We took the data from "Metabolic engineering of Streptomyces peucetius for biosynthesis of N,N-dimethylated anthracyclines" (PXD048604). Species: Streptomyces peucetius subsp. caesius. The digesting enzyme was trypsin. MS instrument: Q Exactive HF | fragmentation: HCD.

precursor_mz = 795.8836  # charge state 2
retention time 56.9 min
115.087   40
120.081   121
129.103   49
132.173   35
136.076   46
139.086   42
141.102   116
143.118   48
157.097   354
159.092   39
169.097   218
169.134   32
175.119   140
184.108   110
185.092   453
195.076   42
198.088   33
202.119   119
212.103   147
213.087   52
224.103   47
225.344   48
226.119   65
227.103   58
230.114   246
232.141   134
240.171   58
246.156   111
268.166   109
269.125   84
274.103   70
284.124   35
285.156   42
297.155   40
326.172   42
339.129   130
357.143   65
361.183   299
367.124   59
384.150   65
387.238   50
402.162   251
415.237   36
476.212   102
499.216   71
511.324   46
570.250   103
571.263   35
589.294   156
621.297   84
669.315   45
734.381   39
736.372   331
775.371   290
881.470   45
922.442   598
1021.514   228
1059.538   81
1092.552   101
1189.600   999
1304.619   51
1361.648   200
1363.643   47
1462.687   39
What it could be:
- [Carbamidomethyl]-ATGDPAVFWLDEGR (85%)
Elemental formula: C71H103N19O23
Precursor mass error: +3.3 ppm
Matched intensity: 71%
Precursor neutral mass: 1589.753 Da
Residues whose order the peaks leave open: none
Fragment ions:
immonium F: 120.081
int PA-CO: 141.102
immonium W: 159.092
int PA: 169.097
y1: 175.119
int DP-CO: 185.092
a2: 202.119
b2-H2O: 212.103
int DP: 213.087
b2: 230.114
y2: 232.141
int PAV: 268.166
b3-H2O: 269.125
int TGD: 274.103
int DPA: 284.124
y3: 361.183
b4-H2O: 384.150
b4: 402.162
int PAVF: 415.237
y4: 476.212
b5: 499.216
b6: 570.250
y5: 589.294
b7: 669.315
y6: 775.371
y7: 922.442
y8: 1021.514
y9: 1092.552
y10: 1189.600
y11: 1304.619
y12: 1361.648
y13: 1462.687